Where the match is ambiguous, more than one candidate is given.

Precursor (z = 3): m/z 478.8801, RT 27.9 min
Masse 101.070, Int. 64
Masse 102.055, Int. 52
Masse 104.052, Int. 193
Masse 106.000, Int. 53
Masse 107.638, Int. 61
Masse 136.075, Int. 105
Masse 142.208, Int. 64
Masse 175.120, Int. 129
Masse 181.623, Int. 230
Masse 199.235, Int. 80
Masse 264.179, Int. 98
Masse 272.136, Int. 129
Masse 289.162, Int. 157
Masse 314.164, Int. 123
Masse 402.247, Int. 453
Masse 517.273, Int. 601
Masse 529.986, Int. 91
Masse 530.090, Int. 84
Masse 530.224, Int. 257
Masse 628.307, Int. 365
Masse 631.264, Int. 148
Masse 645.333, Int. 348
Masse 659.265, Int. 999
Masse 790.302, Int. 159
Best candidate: DREEEMQDLNR [confident]
Share of listed intensity explained: 80%
Backbone bonds with an ion: 8 of 10
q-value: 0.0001
Order not shown by the fragments: D1-R2
Assigned peaks:
175.120 y1+
289.162 y2+
402.247 y3+
517.273 y4+
645.333 y5+
272.136 b2+
530.224 b4+
659.265 b5+
790.302 b6+
628.307 y5-NH3+
314.164 y5-H2O++
101.070 immonium Q
102.055 immonium E
104.052 immonium M

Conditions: Taxon: Arabidopsis thaliana. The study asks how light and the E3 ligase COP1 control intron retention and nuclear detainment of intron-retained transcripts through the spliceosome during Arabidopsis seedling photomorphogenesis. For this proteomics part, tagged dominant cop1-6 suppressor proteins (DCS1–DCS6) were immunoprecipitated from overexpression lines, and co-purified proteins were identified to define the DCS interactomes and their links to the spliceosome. Sample details: genotype: DCS2 overexpression (YFP tag); treatment: immunoprecipitation bait DCS2 (YFP tag). Digest: trypsin. For these measurements the instrument was Orbitrap Fusion and fragmentation was done by HCD.